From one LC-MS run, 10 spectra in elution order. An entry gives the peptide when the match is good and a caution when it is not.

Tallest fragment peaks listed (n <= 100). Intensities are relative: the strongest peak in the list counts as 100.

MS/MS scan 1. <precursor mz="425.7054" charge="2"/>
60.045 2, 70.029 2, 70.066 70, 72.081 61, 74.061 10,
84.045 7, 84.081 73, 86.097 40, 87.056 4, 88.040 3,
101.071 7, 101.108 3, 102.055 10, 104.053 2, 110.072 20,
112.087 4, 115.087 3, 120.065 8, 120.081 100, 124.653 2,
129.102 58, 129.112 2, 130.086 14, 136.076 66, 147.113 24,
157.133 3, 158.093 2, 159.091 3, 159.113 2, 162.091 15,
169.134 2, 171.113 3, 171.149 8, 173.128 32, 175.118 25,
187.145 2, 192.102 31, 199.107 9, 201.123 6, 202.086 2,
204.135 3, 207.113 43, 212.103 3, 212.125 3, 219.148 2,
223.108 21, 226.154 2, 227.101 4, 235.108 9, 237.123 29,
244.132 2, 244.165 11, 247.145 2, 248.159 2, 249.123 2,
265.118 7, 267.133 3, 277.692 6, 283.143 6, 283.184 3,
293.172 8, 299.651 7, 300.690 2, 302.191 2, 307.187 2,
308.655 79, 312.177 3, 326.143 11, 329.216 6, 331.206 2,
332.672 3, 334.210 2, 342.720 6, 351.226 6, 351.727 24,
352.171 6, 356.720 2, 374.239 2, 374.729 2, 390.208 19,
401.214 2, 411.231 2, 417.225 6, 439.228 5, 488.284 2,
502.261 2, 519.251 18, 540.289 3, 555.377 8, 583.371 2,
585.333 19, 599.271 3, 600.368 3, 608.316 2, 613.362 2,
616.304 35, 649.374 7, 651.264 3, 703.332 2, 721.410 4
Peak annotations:
* 175.12 = y1 +R
* 390.21 = y3 +NT
* 519.25 = y4 +E
* 616.30 = y5 +P
* 308.66 = y5++
* 703.33 = y6 +S
* 352.17 = y6++
* 235.11 = b2 +FS
* 158.09 = y1-NH3
* 599.27 = y5-NH3
* 299.65 = y5-H2O++
* 207.11 = a2
* 60.05 = imm S
* 70.07 = imm P
* 74.06 = imm T
* 84.05 = imm E-H2O
* 87.06 = imm N
* 102.06 = imm E
* 112.09 = imm R-NH3
* 120.08 = imm F
* 129.11 = imm R
First choice: FSPENTR
Conf.: 0.65

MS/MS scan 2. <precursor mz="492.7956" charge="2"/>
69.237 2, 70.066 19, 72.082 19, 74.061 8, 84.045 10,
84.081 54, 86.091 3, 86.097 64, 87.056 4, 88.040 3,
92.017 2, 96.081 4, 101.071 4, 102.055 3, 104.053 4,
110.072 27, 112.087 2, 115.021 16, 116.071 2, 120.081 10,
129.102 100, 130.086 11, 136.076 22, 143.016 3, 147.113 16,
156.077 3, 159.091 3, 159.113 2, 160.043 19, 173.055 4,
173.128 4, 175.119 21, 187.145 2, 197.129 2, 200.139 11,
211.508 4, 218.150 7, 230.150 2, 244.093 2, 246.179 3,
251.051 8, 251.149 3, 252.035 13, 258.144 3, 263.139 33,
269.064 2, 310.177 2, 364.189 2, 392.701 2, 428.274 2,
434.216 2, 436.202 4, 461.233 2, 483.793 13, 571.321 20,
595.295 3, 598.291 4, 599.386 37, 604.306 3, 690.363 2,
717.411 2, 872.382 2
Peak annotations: no assignments
First choice: unassigned

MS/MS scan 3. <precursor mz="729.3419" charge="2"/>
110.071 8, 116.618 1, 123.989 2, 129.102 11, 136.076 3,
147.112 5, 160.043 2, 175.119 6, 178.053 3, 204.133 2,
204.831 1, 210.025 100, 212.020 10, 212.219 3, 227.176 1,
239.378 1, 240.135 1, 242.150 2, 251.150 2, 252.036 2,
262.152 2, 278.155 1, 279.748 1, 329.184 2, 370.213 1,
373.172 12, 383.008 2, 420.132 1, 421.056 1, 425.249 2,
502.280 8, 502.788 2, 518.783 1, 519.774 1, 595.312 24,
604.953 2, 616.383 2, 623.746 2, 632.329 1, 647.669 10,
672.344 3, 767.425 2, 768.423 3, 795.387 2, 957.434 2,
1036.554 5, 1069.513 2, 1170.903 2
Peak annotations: no assignments
First choice: no confident match

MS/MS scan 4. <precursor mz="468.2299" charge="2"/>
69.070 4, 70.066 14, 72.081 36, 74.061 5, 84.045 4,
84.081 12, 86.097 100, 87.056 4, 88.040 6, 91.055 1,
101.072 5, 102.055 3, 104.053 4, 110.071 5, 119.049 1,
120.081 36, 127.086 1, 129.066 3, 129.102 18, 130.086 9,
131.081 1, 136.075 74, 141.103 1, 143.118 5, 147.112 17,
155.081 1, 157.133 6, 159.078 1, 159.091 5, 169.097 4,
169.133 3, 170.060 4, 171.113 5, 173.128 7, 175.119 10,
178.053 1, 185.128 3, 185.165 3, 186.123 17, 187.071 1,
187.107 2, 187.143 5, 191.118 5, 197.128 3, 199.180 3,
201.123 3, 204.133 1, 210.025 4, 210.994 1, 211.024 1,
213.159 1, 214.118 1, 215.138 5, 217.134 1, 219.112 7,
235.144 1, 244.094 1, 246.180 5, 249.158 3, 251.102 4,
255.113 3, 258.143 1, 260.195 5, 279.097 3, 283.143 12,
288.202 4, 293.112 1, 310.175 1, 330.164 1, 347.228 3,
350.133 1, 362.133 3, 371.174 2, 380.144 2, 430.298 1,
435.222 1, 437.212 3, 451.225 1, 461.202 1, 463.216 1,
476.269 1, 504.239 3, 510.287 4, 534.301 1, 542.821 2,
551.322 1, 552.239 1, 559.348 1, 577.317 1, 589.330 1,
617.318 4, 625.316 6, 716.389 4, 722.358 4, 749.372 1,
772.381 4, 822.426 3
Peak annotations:
* 147.11 = y1 +K
* 246.18 = y2 +V
* 347.23 = y3 +T
* 510.29 = y4 +Y
* 625.32 = y5 +D
* 772.38 = y6 +F
* 129.10 = y1-H2O
* 130.09 = y1-NH3
* 283.14 = a2
* 362.13 = int DYT-H2O
* 380.14 = int DYT
* 72.08 = imm V
* 74.06 = imm T
* 84.08 = imm K-NH3
* 88.04 = imm D
* 120.08 = imm F
* 136.08 = imm Y
First choice: YFDYTVK
Conf.: 0.95

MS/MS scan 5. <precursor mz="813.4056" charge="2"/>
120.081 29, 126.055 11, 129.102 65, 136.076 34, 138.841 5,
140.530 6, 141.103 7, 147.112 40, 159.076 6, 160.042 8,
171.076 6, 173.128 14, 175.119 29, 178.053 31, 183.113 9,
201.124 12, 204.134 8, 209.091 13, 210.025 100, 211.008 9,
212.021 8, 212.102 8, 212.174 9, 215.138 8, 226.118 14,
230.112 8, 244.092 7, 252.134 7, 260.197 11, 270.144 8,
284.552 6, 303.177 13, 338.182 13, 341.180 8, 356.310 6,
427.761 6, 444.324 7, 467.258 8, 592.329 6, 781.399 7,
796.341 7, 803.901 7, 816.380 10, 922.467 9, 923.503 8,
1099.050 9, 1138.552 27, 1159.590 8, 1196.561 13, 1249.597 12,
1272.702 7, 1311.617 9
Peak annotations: no assignments
First choice: unknown

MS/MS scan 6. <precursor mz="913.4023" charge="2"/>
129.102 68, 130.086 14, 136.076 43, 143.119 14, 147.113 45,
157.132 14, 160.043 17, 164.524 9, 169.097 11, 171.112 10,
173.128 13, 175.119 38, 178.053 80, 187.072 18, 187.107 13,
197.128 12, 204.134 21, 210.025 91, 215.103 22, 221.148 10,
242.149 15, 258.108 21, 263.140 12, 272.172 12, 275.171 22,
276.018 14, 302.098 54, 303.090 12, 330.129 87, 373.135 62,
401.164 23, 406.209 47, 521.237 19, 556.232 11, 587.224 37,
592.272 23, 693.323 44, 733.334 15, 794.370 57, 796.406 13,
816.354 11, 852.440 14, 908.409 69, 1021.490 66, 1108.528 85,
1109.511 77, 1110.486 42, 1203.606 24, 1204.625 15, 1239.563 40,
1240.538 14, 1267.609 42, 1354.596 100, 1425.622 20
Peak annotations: no assignments
First choice: unknown

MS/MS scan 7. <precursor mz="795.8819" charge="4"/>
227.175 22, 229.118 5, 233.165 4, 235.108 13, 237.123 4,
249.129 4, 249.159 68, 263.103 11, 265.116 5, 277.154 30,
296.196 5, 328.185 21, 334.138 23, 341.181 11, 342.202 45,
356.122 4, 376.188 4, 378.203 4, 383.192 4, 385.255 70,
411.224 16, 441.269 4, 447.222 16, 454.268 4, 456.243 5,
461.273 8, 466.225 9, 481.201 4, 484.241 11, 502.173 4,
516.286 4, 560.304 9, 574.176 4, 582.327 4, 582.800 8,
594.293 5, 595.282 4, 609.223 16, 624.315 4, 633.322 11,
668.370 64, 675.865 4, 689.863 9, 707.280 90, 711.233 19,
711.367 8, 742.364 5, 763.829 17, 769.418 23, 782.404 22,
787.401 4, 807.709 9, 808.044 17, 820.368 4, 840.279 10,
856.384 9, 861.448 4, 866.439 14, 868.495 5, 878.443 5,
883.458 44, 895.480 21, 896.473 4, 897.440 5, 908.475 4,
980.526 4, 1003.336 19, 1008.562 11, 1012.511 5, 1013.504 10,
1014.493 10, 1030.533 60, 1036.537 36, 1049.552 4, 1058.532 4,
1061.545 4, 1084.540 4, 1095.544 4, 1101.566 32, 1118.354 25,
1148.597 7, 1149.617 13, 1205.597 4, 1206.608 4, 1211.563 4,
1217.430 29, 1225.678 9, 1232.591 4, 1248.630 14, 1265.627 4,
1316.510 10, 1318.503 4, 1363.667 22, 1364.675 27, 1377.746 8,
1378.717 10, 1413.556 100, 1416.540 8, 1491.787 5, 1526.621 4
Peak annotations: no assignments
First choice: unassigned
Some peaks fit a peptide that may have been co-isolated: LLDFAFNTPADPLR, charge 2, m/z 795.42; its peaks: b2 227.18, b3 342.20, y3 385.26, b5 560.30, y6 668.37, y7 769.42, y8 883.46, y9 1030.53, y10 1101.57, y11 1248.63, y12 1363.67

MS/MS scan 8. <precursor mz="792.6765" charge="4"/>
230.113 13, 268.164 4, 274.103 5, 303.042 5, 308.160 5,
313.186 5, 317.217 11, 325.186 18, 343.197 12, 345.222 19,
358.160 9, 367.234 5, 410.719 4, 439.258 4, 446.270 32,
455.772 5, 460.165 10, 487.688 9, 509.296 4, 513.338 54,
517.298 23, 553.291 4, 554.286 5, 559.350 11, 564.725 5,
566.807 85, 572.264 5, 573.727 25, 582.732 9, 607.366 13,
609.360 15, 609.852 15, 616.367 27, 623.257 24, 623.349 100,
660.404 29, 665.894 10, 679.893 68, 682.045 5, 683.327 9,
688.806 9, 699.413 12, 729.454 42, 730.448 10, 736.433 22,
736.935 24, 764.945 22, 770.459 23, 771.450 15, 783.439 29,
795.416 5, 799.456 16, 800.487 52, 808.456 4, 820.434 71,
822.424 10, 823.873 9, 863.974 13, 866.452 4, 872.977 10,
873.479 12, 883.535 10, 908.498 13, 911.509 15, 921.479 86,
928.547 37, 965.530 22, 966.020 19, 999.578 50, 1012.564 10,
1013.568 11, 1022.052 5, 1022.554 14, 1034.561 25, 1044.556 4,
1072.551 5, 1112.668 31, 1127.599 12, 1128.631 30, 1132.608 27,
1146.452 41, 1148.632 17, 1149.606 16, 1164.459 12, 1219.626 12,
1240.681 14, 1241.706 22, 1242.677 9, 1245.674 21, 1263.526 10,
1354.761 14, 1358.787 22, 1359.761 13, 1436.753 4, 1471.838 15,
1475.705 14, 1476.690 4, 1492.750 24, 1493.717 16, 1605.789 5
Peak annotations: no assignments
First choice: no reliable match

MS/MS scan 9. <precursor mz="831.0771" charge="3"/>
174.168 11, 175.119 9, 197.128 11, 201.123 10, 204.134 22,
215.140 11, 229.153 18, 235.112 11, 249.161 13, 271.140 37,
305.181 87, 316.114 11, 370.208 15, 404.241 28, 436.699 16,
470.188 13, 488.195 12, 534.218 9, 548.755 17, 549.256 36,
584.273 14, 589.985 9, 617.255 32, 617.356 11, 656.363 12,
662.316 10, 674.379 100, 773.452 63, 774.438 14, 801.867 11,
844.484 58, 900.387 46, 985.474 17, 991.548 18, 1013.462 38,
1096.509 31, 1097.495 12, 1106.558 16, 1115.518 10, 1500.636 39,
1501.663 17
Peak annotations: no assignments
First choice: unassigned

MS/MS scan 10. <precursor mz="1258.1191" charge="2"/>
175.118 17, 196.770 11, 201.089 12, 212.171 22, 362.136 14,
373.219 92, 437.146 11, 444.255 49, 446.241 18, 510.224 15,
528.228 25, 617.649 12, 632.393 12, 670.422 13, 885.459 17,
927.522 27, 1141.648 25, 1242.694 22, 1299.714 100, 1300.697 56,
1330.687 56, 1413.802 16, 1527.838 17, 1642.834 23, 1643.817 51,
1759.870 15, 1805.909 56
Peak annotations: no assignments
First choice: no confident match

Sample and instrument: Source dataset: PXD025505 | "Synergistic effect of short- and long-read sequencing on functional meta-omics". The study compares short-read, long-read and hybrid metagenomic assemblies for gene and protein prediction. For one human fecal sample from a healthy volunteer, metatranscriptomic and metaproteomic data were used to check the metagenome-based protein predictions. The single metaproteomic run is searched against the predicted protein databases. Proteolysis: trypsin. Spectra from Q Exactive HF.